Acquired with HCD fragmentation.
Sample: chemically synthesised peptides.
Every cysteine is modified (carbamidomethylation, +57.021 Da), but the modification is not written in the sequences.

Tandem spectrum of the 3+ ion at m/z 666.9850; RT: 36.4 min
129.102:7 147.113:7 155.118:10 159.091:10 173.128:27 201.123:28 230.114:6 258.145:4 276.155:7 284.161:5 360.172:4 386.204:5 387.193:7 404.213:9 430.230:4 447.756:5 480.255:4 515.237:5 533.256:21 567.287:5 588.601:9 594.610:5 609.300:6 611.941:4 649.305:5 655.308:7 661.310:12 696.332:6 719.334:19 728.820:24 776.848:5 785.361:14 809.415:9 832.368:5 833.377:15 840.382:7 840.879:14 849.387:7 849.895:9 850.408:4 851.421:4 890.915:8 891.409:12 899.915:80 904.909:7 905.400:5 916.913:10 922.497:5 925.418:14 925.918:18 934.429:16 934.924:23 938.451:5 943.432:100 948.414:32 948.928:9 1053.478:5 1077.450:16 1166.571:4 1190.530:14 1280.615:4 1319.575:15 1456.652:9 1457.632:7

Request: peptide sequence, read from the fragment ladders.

The 3+ precursor at m/z 666.9850 corresponds to a neutral mass of 1997.933 Da.

y ladder from the C-terminus, baseline water + proton = 19.018:
y1 147.113: +128.095 = K
y2 276.155: +129.042 = E
y3 404.213: +128.058 = Q
y4 533.256: +129.043 = E
y5 719.334: +186.078 = W
y6 833.377: +114.043 = N
y7 948.414: +115.037 = D
y8 1077.450: +129.036 = E
y9 1190.530: +113.080 = L/I
y10 1319.575: +129.045 = E
The whole peptide (MH+) lies 679.37 above the last y ion, matching an open gap

Take a proton (1.007) as the start and read the b series from the N-terminus:
b2 201.123: +200.116 = a gap that could be L/I + S, or T + V
b4 430.230: +229.107 = a gap that could be Q + T
b(n) 809.415: +379.185 = an open gap
b(n) 922.497: +113.082 = L/I
b(n) 1166.571: +244.074 = a gap that could be D + E, or M(+15.99) + P
b(n) 1280.615: +114.044 = N

b 430.230 plus y 1319.575 differs from the neutral mass plus two protons by 250.14 = a gap that could be H + L/I

These steps get as far as <gap 200.116><gap 229.107><gap 250.14>ELEDNWEQEK, leaving the gaps open. I and L are not distinguished.

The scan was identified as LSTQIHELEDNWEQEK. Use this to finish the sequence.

Gap 200.116 -> LS (200.116)
Gap 229.107 -> TQ (229.106)
Gap 250.14 -> IH (250.143)
Its calculated mass is 1997.933 Da, and the precursor gives 1997.933.

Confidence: 99%
Annotated peaks: 129.10 is y1-H2O, 147.11 is y1, 159.09 is imm(W), 173.13 is a2, 201.12 is b2, 230.11 is int TQ, 258.15 is y2-H2O, 276.16 is y2, 284.16 is b3-H2O, 360.17 is y5++, 386.20 is y3-H2O, 404.21 is y3, 430.23 is b4, 480.26 is int TQIH, 533.26 is y4, 661.31 is prec-NH3+++, 719.33 is y5, 728.82 is y11++, 776.85 is y12-NH3++, 785.36 is y12++, 809.42 is b7, 833.38 is y6, 840.38 is y13-H2O++, 840.88 is y13-NH3++, 849.39 is y13++, 849.90 is y13++ 13C, 890.92 is y14-H2O++, 891.41 is y14-NH3++, 899.92 is y14++, 922.50 is b8, 934.43 is y15-H2O++, 934.92 is y15-NH3++, 943.43 is y15++, 948.41 is y7, 1077.45 is y8, 1166.57 is b10, 1190.53 is y9, 1280.62 is b11, 1319.58 is y10